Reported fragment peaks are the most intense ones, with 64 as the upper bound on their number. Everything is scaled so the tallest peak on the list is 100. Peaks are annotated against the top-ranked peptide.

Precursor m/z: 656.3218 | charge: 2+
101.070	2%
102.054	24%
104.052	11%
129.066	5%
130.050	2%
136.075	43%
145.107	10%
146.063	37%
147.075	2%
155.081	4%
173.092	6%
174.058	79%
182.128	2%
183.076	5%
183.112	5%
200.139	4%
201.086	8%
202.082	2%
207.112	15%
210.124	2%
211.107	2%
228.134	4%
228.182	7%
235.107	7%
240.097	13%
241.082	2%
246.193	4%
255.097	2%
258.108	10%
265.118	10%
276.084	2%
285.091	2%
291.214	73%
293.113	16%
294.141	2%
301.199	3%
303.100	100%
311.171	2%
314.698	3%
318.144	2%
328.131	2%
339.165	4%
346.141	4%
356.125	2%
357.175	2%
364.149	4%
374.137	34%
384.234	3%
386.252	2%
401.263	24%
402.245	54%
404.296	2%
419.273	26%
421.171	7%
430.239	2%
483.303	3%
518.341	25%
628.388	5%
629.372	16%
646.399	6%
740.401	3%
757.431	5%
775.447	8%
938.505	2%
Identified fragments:
ion	m/z
y1+	291.214
y2+	419.273
y3+	518.341
y4+	646.399
y5+	775.447
y6+	938.505
b1+	174.058
b2+	303.100
b3+	374.137
y2-H2O+	401.263
y2-NH3+	402.245
y4-H2O+	628.388
y4-NH3+	629.372
y5-H2O+	757.431
b2-H2O+	285.091
b3-H2O+	356.125
a1+	146.063
a3+	346.141
int EA-CO	173.092
int EA-H2O	183.076
int QV-CO	200.139
int EA	201.086
int AY-CO	207.112
int QV	228.134
int AY	235.107
int EQ-H2O	240.097
int EQ	258.108
int YE-CO	265.118
int YE	293.113
int EQV-H2O	339.165
int EQV	357.175
int EAY	364.149
int YEQ	421.171
imm. Q	101.070
imm. E	102.054
imm. M	104.052
imm. Y	136.075
whole tag	145.107
Proposed sequence: (ac)-MEAYEQVQK(itraq4)
Probability: 0.99
Calculated monoisotopic mass: 1310.6298 Da
Mass error: -0.6 ppm
Bonds covered: 8 of 8
Measured neutral mass: 1310.629 Da

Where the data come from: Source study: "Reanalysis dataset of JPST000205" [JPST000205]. The sample material stems from Homo sapiens. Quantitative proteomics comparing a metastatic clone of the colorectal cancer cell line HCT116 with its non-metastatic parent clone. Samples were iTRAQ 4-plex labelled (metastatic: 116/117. iTRAQ 4-plex labelled peptides from HCT116 clones, SCX fractionation, reversed-phase LC-MS/MS on LTQ Orbitrap Velos with HCD (and CID) fragmentation. Sample conditions: strain: HCT116; material: cells; health: colorectal cancer; itraq mix: metastatic clone (116, 117) vs non-metastatic parent clone (114, 115). enzyme=trypsin. MS/MS acquired on LTQ Orbitrap Velos.